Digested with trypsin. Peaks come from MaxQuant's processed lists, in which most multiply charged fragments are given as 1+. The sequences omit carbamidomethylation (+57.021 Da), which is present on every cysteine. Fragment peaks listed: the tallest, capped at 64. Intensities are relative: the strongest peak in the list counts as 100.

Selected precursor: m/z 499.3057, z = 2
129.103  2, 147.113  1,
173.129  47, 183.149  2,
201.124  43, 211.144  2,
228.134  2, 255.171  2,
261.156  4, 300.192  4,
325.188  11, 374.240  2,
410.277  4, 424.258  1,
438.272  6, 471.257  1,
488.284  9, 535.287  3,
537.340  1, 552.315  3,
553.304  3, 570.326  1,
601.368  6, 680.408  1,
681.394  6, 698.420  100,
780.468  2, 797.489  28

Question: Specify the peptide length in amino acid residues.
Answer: Number of residues: 9.

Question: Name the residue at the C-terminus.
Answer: Lysine, K.

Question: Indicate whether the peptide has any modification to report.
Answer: None to report.

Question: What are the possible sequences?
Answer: SIVPLNLNK
Estimated probability: 99%

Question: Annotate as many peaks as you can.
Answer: 129.103 y_1-H2O, 147.113 y_1, 173.129 a_2, 183.149 int. PL-CO, 201.124 b_2, 211.144 int. PL, 228.134 int. LN, 261.156 y_2, 300.192 b_3, 325.188 int. PLN, 374.240 y_3, 424.258 int. VPLN, 438.272 int. PLNL, 471.257 y_4-NH3, 488.284 y_4, 552.315 int. PLNLN, 601.368 y_5, 681.394 y_6-NH3, 698.420 y_6, 780.468 y_7-NH3, 797.489 y_7